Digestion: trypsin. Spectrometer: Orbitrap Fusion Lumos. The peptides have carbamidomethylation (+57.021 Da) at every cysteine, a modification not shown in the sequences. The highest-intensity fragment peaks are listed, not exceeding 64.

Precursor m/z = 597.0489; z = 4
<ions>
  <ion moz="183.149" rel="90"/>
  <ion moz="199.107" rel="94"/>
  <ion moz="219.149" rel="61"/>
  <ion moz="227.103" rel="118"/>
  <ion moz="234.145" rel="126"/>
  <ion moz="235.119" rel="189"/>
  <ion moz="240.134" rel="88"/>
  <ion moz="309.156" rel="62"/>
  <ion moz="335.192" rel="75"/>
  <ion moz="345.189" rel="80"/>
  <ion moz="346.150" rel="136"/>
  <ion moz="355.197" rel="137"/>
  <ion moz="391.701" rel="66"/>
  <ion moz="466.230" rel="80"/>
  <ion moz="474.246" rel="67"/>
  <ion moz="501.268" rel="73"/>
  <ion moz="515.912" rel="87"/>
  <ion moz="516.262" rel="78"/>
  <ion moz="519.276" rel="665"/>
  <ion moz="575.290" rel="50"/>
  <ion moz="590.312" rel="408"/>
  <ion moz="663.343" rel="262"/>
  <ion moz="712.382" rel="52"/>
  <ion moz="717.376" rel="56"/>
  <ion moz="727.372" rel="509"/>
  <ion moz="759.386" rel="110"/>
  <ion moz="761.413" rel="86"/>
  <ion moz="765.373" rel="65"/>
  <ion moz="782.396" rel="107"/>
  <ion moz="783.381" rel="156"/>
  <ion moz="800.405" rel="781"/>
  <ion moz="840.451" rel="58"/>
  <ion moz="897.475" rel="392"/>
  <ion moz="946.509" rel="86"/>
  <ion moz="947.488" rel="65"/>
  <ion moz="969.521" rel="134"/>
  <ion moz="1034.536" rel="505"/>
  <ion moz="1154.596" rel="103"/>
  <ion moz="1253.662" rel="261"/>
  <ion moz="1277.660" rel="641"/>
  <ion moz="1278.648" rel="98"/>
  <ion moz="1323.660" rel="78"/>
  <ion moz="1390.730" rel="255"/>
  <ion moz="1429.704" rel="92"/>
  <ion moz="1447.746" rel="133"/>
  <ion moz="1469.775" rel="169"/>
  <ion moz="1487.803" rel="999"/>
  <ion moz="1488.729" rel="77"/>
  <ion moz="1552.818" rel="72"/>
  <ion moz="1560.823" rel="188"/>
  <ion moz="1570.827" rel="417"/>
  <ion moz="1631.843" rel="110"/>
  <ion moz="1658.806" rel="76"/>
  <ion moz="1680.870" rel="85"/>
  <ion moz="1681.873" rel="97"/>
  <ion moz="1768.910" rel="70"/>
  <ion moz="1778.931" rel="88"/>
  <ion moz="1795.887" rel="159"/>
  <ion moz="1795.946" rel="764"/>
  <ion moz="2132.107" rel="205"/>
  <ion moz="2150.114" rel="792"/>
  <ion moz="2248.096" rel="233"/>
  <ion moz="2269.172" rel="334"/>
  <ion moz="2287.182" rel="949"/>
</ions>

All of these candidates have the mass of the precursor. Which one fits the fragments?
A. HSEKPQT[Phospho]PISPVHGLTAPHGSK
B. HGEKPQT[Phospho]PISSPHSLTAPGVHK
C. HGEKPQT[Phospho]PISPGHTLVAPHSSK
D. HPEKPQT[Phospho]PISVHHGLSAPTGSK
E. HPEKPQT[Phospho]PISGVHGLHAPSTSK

E
Matched b and y ions stand at 2 for A, 2 for B, 2 for C, 7 for D and 17 for E.

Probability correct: 0.85
What each peak is: 1487.803 -> y15+, 2150.114 -> y21-H3PO4+, 800.405 -> b7-H3PO4+, 1795.946 -> y18-H3PO4+, 519.276 -> y5+, 1277.660 -> y13+, 727.372 -> y7+, 1034.536 -> y10+, 1570.827 -> y16-H3PO4+, 590.312 -> y6+, 897.475 -> y9+, 1253.662 -> b12-H3PO4+, 1390.730 -> y14+, 2248.096 -> y21+, 235.119 -> b2+, 1560.823 -> b15-H3PO4+, 1469.775 -> y15-H2O+, 1795.887 -> b16+, 355.197 -> internal PEK, 346.150 -> b3-H2O+, 1447.746 -> b14-H3PO4+, 234.145 -> y2+, 227.103 -> internal PE, 1154.596 -> b11-H3PO4+, 199.107 -> internal PE-CO, 515.912 -> b14+++, 1658.806 -> b15+, 335.192 -> y3+, 501.268 -> y5-H2O+, 1768.910 -> b17-H3PO4+, 474.246 -> b4-H2O+, 840.451 -> y8+, 717.376 -> b6+